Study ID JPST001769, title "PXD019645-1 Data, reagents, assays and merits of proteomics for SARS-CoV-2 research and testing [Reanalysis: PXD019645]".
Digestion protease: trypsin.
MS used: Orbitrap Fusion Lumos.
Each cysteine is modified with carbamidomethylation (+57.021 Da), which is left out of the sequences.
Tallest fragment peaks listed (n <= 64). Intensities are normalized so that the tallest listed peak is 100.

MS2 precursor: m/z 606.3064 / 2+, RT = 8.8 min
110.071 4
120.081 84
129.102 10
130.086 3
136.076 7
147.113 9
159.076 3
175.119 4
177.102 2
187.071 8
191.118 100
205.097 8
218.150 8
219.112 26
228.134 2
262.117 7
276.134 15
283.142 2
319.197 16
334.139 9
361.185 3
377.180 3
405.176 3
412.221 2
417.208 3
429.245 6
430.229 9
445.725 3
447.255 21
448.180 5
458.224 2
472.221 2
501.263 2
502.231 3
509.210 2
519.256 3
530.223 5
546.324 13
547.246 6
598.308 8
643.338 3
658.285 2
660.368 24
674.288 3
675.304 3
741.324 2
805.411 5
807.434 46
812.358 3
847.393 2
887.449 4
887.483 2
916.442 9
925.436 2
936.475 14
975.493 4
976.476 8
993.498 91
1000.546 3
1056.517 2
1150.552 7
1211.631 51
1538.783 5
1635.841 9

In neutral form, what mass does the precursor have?
M = (m/z − 1.00728) × 2 = 1210.598 Da.

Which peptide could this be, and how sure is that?
AFGEFNVQTAK [0.99]

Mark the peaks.
120.081 → immonium F
129.102 → y1-H2O
130.086 → y1-NH3
147.113 → y1
159.076 → GE-CO internal
177.102 → FG-CO internal
187.071 → GE internal
191.118 → a2
205.097 → FG internal
218.150 → y2
219.112 → b2
228.134 → VQ internal
262.117 → FN internal
276.134 → b3
319.197 → y3
334.139 → FGE internal
361.185 → FNV internal
377.180 → a4
405.176 → b4
429.245 → y4-H2O
430.229 → y4-NH3
447.255 → y4
448.180 → GEFN internal
546.324 → y5
643.338 → y6-NH3
660.368 → y6
807.434 → y7
936.475 → y8
975.493 → y9-H2O
976.476 → y9-NH3
993.498 → y9

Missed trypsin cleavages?
It has none.